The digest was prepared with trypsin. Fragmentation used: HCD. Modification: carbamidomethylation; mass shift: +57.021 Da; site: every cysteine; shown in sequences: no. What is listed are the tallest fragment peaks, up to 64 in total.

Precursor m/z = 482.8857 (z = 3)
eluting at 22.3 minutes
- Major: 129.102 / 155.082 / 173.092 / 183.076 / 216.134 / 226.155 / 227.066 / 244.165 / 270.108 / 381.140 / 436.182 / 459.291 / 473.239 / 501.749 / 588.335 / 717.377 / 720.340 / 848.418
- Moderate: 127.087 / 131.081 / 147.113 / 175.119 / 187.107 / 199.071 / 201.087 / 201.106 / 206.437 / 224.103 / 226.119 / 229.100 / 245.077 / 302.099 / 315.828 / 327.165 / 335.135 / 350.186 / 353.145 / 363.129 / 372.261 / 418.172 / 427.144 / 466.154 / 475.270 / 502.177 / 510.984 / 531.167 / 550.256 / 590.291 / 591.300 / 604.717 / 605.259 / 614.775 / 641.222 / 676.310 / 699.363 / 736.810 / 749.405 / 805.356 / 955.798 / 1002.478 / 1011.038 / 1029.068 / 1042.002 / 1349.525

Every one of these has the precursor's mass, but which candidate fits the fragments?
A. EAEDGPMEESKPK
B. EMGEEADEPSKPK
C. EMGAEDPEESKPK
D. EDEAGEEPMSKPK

EAEDGPMEESKPK, labeled A. Matched fragment ions of the b and y series: 11 for A, 4 for B, 6 for C and 9 for D.

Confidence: 0.99
Peak assignments: {"147.113": "y1", "244.165": "y2", "372.261": "y3", "459.291": "y4", "588.335": "y5", "717.377": "y6", "848.418": "y7", "473.239": "y8++", "501.749": "y9++", "201.087": "b2", "502.177": "b5", "129.102": "y1-H2O", "226.155": "y2-H2O", "699.363": "y6-H2O", "350.186": "y6-H2O++", "550.256": "y10-H2O++", "614.775": "y11-H2O++", "183.076": "b2-H2O", "427.144": "b4-H2O", "173.092": "a2", "127.087": "internal-GP-CO", "155.082": "internal-GP", "201.106": "internal-PM-CO", "216.134": "internal-SK", "227.066": "internal-ED-H2O", "229.100": "internal-PM", "245.077": "internal-ED", "270.108": "internal-DGP", "302.099": "internal-EDG"}